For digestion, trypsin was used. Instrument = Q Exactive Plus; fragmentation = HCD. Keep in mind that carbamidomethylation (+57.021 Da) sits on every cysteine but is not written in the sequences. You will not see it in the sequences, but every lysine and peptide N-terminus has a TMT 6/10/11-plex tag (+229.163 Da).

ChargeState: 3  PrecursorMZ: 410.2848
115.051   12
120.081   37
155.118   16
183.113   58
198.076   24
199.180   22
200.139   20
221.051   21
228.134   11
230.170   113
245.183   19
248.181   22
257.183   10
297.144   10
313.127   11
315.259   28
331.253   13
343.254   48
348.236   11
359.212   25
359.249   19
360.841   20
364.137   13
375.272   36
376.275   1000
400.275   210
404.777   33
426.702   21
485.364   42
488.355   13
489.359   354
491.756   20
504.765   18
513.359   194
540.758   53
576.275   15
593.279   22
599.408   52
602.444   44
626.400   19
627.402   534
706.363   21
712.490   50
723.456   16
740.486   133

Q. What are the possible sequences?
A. IGLNLIK - near certain, 99%

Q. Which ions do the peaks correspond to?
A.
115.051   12 unassigned
120.081   37 unassigned
155.118   16 unassigned
183.113   58 unassigned
198.076   24 unassigned
199.180   22 unassigned
200.139   20 int(LN-28)
221.051   21 unassigned
228.134   11 int(LN)
230.170   113 whole tag
245.183   19 y2(2+)
248.181   22 unassigned
257.183   10 unassigned
297.144   10 unassigned
313.127   11 unassigned
315.259   28 a1
331.253   13 unassigned
343.254   48 b1
348.236   11 unassigned
359.212   25 unassigned
359.249   19 y1-17
360.841   20 unassigned
364.137   13 unassigned
375.272   36 unassigned
376.275   1000 y1
400.275   210 b2
404.777   33 unassigned
426.702   21 unassigned
485.364   42 a3
488.355   13 unassigned
489.359   354 y2
491.756   20 unassigned
504.765   18 unassigned
513.359   194 b3
540.758   53 unassigned
576.275   15 unassigned
593.279   22 unassigned
599.408   52 a4
602.444   44 y3
626.400   19 unassigned
627.402   534 b4
706.363   21 unassigned
712.490   50 a5
723.456   16 b5-17
740.486   133 b5

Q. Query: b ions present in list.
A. b1, b2, b3, b4 and b5.

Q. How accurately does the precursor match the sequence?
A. theoretical_mz=410.2846; error=+0.4 ppm.

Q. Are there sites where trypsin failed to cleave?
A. None.

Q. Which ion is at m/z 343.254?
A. Peak at m/z 343.254, assigned b1: the first residue (I), charge 1+.